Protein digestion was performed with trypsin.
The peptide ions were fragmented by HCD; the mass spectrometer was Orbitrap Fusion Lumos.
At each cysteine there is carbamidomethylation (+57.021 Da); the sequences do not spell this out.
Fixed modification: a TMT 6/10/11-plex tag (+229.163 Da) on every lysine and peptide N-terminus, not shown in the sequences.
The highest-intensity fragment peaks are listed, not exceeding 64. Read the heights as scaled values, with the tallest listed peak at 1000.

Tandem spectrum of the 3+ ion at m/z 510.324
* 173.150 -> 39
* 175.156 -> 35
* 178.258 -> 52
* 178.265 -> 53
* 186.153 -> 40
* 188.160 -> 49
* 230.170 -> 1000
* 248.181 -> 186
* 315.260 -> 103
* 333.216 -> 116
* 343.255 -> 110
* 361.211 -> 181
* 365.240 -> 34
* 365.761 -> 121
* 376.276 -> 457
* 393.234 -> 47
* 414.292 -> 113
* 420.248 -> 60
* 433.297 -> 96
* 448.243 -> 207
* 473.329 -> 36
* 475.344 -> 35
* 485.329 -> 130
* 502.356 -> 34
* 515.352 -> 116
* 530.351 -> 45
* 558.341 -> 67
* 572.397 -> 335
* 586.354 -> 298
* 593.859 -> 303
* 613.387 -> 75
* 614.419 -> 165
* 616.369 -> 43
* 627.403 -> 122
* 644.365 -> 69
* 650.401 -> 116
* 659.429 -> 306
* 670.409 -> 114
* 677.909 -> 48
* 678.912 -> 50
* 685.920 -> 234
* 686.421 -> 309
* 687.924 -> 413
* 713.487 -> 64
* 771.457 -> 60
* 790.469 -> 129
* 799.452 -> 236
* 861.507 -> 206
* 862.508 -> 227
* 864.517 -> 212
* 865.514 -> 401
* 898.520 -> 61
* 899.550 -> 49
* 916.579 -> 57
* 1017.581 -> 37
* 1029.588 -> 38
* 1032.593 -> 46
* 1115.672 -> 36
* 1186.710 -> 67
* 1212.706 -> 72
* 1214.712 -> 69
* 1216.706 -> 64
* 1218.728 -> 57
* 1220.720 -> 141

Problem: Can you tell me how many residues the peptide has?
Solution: Residues: 10.

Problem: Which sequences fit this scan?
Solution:
- IAAQGEVVRK, 0.99

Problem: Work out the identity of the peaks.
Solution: cleaved tag at 230.170 | a1 at 315.260 | b1 at 343.255 | y4 2+ at 365.761 | y1 at 376.276 | b2 at 414.292 | b3 at 485.329 | y2-NH3 at 515.352 | y8 2+ at 558.341 | y9 2+ at 593.859 | b4 at 613.387 | y3-NH3 at 614.419 | b5 at 670.409 | y4-NH3 at 713.487 | a6 at 771.457 | b6 at 799.452 | b7 at 898.520 | y6-NH3 at 899.550 | y6 at 916.579 | y8 at 1115.672 | y9 at 1186.710

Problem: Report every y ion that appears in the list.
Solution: y1, y4, y6, y8 and y9.